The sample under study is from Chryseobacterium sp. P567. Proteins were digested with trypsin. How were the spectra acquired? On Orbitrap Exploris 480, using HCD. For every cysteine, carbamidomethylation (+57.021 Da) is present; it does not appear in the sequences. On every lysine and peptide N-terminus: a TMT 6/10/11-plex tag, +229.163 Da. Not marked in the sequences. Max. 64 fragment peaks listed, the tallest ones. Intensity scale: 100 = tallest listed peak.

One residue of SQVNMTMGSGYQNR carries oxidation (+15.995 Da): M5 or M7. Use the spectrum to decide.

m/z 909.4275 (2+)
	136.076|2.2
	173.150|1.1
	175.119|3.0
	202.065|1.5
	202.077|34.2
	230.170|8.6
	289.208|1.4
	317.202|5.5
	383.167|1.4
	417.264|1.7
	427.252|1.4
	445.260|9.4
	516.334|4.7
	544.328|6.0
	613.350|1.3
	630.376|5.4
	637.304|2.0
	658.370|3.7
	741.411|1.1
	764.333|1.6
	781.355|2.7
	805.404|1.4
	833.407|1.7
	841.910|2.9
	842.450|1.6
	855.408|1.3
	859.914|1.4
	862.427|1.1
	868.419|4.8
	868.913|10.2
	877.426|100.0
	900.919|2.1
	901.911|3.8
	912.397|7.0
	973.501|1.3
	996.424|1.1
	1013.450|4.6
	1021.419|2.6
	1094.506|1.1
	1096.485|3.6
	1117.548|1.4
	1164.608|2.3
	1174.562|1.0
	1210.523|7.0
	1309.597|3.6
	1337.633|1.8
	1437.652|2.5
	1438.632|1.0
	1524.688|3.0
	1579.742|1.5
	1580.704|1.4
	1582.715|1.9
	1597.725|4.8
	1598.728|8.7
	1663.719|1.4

Localized to M5: SQVNM[Oxidation]TMGSGYQNR. b5 at 805.404, y8 at 912.397 and y9 at 1013.450 will fit M5 but will not fit M7.

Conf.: 99%
Ion assignments: 877.426 (precursor-CH4SO++) | 445.260 (b2) | 230.170 (intact tag) | 1210.523 (y11-CH4SO) | 912.397 (y8) | 544.328 (b3) | 317.202 (b1) | 630.376 (a4) | 516.334 (a3) | 1013.450 (y9) | 658.370 (b4) | 1096.485 (y10-CH4SO) | 1309.597 (y12-CH4SO) | 175.119 (y1) | 781.355 (y7) | 1437.652 (y13-CH4SO) | 136.076 (immonium Y) | 900.919 (precursor-NH3++) | 637.304 (y5) | 1337.633 (b11-CH4SO) | 417.264 (a2) | 842.450 (b6-CH4SO) | 764.333 (y7-NH3) | 1579.742 (b13-CH4SO) | 1117.548 (b9-CH4SO) | 427.252 (b2-H2O) | 289.208 (a1) | 805.404 (b5) | 973.501 (b7-CH4SO) | 741.411 (b5-CH4SO) | 1094.506 (b8) | 996.424 (y9-NH3) | 1174.562 (b10-CH4SO)